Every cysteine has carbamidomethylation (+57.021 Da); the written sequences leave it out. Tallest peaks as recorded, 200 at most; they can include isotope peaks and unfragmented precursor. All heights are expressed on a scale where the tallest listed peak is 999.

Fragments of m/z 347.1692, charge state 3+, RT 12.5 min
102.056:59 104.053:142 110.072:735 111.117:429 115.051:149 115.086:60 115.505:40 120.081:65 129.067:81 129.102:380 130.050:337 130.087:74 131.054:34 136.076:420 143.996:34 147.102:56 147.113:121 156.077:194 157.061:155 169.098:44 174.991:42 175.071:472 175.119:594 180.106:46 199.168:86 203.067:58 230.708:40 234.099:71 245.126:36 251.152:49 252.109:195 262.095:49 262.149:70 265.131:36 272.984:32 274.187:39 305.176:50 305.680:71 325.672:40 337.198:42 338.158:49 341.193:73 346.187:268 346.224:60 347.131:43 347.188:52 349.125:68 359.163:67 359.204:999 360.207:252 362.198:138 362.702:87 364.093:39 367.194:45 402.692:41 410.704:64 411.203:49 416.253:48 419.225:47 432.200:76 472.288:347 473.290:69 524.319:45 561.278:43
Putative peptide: DSNGGHLPSR
Conf.: very strong
Molecular formula: C41H66N16O16; Monoisotopic mass: 1038.4843 Da; Mass error: +1.4 ppm; Backbone bonds with an ion: 7 of 9; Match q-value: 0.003; Protein's organism: Oryza sativa; Measured neutral mass: 1038.486 Da; Order not shown by the fragments: D1-S2
Identified fragments:
* 175.119 = y1
* 262.149 = y2
* 359.204 = y3
* 180.106 = y3^2
* 472.288 = y4
* 305.176 = y5^2
* 362.198 = y7^2
* 419.225 = y8^2
* 203.067 = b2
* 245.126 = y2-17
* 341.193 = y3-18
* 410.704 = y8-17^2
* 175.071 = a2
* 115.051 = internal-GG
* 251.152 = internal-HL
* 252.109 = internal-GGH
* 110.072 = H immonium
* 360.207 = y3 isotope
* 362.702 = y7^2 isotope
* 411.203 = y8-17^2 isotope
* 473.290 = y4 isotope

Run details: Taxonomy: Oryza sativa. Recorded for this sample: material: etiolated seedlings; treatment: ethylene; dose: 10 μL/L; time: 8 h ethylene, 2-day-old seedlings; extract: GFP-Trap immunoprecipitation. enzyme=trypsin. The mass spectrometer used for acquisition was Q Exactive.